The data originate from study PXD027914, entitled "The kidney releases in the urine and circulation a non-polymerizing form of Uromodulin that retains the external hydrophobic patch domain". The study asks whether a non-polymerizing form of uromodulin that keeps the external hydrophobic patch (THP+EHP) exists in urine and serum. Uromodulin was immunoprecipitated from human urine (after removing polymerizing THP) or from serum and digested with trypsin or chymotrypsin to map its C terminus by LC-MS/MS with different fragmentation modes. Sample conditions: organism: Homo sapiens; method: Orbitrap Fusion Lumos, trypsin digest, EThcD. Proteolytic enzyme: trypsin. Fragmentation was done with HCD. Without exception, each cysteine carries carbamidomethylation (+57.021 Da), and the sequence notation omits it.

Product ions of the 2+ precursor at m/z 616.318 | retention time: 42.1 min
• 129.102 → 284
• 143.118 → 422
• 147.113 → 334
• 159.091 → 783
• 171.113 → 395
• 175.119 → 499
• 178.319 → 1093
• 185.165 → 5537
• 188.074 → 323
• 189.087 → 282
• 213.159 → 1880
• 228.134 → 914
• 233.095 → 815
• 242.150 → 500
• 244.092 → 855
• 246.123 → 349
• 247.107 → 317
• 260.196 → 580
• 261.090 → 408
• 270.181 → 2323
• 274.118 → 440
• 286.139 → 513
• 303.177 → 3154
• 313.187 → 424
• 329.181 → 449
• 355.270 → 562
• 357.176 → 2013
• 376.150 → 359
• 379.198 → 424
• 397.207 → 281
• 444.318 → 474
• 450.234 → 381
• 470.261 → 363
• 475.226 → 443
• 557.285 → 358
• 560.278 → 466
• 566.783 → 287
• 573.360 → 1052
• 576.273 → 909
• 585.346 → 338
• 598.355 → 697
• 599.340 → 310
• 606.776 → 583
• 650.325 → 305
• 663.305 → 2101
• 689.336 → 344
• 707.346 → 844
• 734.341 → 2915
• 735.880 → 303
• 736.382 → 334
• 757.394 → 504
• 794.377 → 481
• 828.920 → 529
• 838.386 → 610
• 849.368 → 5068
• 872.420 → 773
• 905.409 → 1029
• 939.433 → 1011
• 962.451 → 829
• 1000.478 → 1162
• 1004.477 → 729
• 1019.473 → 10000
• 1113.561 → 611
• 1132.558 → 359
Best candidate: VIGLDASTGDQR (prob. 0.99)
Formula: C50H86N16O20; Calculated monoisotopic mass: 1230.6204 Da; Explained intensity: 63%
Explained peaks:
175.119: y1
303.177: y2
475.226: y4
576.273: y5
663.305: y6
734.341: y7
849.368: y8
962.451: y9
1019.473: y10
1132.558: y11
566.783: y11(2+)
213.159: b2
270.181: b3
185.165: a2
143.118: int. IG-CO
171.113: int. IG
189.087: int. ST
244.092: int. DQ
286.139: int. GLD
357.176: int. GLDA